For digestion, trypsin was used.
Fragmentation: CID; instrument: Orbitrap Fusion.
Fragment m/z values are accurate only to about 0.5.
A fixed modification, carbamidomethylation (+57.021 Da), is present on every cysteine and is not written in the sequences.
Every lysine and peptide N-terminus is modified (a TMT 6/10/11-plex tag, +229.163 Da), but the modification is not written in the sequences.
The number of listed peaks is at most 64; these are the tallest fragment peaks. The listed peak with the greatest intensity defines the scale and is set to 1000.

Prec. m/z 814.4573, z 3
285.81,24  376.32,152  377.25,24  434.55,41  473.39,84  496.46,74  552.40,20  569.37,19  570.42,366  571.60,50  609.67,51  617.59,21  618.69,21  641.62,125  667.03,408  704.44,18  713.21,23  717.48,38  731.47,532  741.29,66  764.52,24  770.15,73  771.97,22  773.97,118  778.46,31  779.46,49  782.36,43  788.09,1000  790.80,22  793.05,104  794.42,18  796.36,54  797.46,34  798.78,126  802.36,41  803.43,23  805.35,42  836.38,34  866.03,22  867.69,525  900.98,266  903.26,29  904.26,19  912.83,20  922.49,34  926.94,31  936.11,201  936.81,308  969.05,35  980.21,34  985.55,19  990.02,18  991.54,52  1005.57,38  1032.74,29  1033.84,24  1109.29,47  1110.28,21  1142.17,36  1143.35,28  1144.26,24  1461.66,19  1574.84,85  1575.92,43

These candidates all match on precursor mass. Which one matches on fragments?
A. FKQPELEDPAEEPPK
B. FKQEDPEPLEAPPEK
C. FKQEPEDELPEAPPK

The answer is C, FKQEPEDELPEAPPK. Count the b and y ions that match: 10 for A, 13 for B and 24 for C.

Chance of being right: 0.99
Fragment matches: 285.81 (y3^2+), 376.32 (y1), 434.55 (y6^2+), 473.39 (y2), 496.46 (b4^2+), 570.42 (y3), 571.60 (y3 13C), 641.62 (y4), 667.03 (b7^2+), 731.47 (b8^2+), 788.09 (b9^2+), 867.69 (y6), 900.98 (b11^2+), 936.81 (b12^2+), 991.54 (b4), 1461.66 (b8), 1574.84 (b9), 1575.92 (b9 13C)